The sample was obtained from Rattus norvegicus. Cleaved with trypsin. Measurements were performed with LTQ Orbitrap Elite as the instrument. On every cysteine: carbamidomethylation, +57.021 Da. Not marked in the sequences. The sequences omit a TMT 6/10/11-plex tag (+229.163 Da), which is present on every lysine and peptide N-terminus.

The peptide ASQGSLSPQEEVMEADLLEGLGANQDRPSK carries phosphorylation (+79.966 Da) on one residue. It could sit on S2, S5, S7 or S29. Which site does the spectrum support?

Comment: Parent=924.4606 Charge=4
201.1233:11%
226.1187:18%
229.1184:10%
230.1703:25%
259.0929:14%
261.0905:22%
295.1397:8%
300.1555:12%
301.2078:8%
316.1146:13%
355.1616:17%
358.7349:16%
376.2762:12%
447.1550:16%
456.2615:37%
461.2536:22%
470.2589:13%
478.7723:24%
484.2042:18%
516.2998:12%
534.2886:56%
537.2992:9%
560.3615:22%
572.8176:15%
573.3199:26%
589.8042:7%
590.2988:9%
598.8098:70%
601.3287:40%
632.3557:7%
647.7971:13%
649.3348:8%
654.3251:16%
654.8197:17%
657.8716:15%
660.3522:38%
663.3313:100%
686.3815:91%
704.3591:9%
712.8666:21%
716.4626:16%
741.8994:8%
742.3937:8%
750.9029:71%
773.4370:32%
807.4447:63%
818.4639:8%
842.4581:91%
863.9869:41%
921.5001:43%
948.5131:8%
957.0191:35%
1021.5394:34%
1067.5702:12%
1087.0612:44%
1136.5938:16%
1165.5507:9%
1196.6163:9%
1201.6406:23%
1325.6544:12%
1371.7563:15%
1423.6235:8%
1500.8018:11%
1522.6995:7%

The modification is placed on S7, which gives ASQGSLS[+79.9663]PQEEVMEADLLEGLGANQDRPSK. b5 at 660.3522 and b6 at 773.4370: consistent with S7, not with S5. Looking at b4 at 573.3199, b5 at 660.3522 and b6 at 773.4370, the match is with S7, not with S2. S7 fits y11(2+) at 686.3815, y12(2+) at 750.9029 and y13(2+) at 807.4447; the alternative, S29, fails to.

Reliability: 99%
Ion assignments: 201.12 internal-SL | 226.12 internal-PQ | 229.12 internal-EV | 230.17 whole tag | 259.09 internal-EE | 261.09 internal-ME | 300.16 internal-ADL | 301.21 b1 | 316.11 internal-EAD | 355.16 internal-PQE | 358.73 y4(2+) | 376.28 y1 | 447.16 internal-MEAD | 484.20 internal-PQEE | 516.30 b3 | 537.30 y7(2+) | 560.36 y3 | 572.82 y8(2+) | 573.32 b4 | 601.33 y9(2+) | 632.36 a5 | 657.87 y10(2+) | 660.35 b5 | 686.38 y11(2+) | 716.46 y4 | 741.90 y12-H2O(2+) | 742.39 y12-NH3(2+) | 750.90 y12(2+) | 773.44 b6 | 807.44 y13(2+) | 842.46 b7-H3PO4 | 863.99 y14(2+) | 921.50 y15(2+) | 948.51 y16-NH3(2+) | 957.02 y16(2+) | 1021.54 y17(2+) | 1067.57 b9-H3PO4 | 1087.06 y18(2+) | 1136.59 y19(2+) | 1165.55 b9 | 1196.62 b10-H3PO4 | 1201.64 y9 | 1325.65 b11-H3PO4 | 1371.76 y11 | 1423.62 b11 | 1500.80 y12 | 1522.70 b12